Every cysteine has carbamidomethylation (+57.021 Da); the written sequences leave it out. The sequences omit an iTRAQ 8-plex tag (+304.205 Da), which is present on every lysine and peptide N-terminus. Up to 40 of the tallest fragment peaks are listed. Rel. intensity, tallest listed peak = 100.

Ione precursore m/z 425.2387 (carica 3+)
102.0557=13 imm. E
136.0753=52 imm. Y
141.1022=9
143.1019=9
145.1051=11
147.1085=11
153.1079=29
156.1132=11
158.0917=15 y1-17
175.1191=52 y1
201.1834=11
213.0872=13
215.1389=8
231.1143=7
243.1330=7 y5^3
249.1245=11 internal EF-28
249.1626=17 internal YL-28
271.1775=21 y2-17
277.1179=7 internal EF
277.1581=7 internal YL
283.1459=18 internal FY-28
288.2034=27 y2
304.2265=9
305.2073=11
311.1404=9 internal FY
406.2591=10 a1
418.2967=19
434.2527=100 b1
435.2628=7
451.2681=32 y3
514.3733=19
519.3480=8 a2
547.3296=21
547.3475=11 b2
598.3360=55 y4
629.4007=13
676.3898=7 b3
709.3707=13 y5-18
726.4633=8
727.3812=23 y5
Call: ELEFYLR, probability 99%
Theoretical neutral mass: 1272.7021 Da | Error: -6.1 ppm | Bonds covered: 6 of 6 | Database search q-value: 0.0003 | Organism: Mus musculus | Measured neutral mass: 1272.694 Da | Residues the ladder does not order: none

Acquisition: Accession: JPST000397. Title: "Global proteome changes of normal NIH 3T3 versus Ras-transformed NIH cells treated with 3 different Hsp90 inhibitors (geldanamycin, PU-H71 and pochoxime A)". Organism: Mus musculus. Sample details: material: cultured fibroblast cells; time: 24 h treatment; medium: DMEM with 10% fetal bovine serum; mixed in run: normal NIH-3T3 and Ras-transformed NIH-3T3 cells treated with vehicle (DMSO), geldanamycin, PU-H71 or pochoxime A. Proteins were cut into peptides with trypsin. Mass spectrometer used: TripleTOF 5600.